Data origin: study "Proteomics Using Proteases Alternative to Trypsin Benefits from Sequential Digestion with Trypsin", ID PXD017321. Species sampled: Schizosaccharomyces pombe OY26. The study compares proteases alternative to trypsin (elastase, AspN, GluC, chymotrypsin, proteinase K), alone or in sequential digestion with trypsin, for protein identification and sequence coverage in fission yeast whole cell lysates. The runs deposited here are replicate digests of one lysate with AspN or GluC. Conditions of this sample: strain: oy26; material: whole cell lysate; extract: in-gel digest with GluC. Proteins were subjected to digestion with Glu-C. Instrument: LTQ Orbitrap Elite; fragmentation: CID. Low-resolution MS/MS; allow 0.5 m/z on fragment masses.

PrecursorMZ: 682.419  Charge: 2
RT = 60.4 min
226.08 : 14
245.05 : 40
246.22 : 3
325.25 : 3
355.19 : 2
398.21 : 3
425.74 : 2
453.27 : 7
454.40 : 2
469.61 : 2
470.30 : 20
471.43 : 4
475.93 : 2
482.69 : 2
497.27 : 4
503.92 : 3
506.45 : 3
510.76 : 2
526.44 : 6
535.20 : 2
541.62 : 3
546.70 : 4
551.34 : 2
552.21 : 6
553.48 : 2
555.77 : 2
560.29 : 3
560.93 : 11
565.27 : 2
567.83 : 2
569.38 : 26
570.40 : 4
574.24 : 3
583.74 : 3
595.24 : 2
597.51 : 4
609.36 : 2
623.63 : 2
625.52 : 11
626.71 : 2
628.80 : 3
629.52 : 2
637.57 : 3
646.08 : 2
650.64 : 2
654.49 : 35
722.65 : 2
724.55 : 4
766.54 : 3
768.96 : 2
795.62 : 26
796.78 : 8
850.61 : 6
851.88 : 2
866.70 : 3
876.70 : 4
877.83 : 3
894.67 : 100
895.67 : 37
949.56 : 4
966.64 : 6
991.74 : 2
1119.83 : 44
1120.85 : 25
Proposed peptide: GLVKKGVIVPQPE
Match confidence: 99%
Lower-ranked matches: none close
Calculated monoisotopic mass: 1362.8235 Da; Share of listed intensity explained: 69%; Cleavages seen: 7 of 12; Taxon: Schizosaccharomyces pombe; Neutral mass: 1362.823 Da; Order taken from the database: G1-L2, V3-K4, G6-I8, P12-E13
What each peak is: y2 at 245.05, y4-NH3 at 453.27, y4-NH3 iso1 at 454.40, y4 at 470.30, y4 iso1 at 471.43, b5 at 526.44, y5-H2O at 551.34, y5 at 569.38, y5 iso1 at 570.40, y11^2 at 597.51, b8 at 795.62, b8 iso1 at 796.78, a9 at 866.70, b9-H2O at 876.70, b9-H2O iso1 at 877.83, b9 at 894.67, b9 iso1 at 895.67, y9-NH3 at 949.56, y9 at 966.64, b10 at 991.74, b11 at 1119.83, b11 iso1 at 1120.85